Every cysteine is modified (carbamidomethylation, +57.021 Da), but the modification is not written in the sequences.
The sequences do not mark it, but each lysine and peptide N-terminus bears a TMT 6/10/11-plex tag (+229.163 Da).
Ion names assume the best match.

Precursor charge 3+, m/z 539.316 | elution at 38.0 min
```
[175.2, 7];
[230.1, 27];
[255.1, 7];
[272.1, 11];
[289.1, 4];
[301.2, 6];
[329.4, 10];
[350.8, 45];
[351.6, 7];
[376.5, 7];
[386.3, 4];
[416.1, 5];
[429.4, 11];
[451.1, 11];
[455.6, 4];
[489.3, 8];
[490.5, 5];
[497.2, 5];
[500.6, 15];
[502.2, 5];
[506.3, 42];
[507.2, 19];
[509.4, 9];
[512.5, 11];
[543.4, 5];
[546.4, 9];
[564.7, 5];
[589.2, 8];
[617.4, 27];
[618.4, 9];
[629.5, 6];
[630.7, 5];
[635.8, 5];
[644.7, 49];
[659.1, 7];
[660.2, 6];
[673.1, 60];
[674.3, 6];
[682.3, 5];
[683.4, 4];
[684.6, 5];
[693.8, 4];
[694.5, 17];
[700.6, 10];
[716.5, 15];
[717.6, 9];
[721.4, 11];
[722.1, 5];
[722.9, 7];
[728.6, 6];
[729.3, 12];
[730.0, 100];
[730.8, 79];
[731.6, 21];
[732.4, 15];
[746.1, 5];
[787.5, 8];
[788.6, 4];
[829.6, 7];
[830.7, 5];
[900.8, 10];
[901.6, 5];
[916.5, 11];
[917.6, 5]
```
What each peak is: b(9)(2+) = 673.1; y(10)(2+) = 644.7; y(4)(2+) = 350.8; b(4) = 617.4; y(7)(2+) = 500.6; b(5) = 716.5; y(2) = 272.1; y(6)(2+) = 451.1; b(7) = 916.5; b(10)(2+) = 721.4; b(1) = 329.4; y(4) = 700.6; y(6) = 900.8; b(3) = 546.4; b(4) M+1 = 618.4; b(5) M+1 = 717.6; b(2) = 489.3; b(6) = 787.5; y(5) = 829.6; y(1) = 175.2; y(3) = 629.5; y(6) M+1 = 901.6; b(7) M+1 = 917.6; b(6) M+1 = 788.6
Matches:
1. VCGAVAEAKPR 0.99
Elemental formula: C64[13C]8H124N18[15N]2O19S | Intensity explained: 41% | Cleavages seen: 10 of 10 | Protein's organism: Pelagomonas calceolata

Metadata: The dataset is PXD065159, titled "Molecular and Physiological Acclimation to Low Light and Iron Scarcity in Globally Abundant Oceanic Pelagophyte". The sample was obtained from Pelagomonas calceolata. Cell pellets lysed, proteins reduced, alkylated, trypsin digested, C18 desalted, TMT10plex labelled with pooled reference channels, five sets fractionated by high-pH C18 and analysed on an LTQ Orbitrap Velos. Recorded for this sample: strain: CCMP1756; material: cells; medium: Aquil synthetic seawater; mixed conditions: iron replete, deplete and resupply at high and low light, day and night, plus pooled reference; fraction: 3. Proteolysis was carried out with trypsin. Acquisition details: instrument LTQ Orbitrap Velos, fragmentation CID. Fragments were measured at unit resolution, so match them within 0.5 m/z.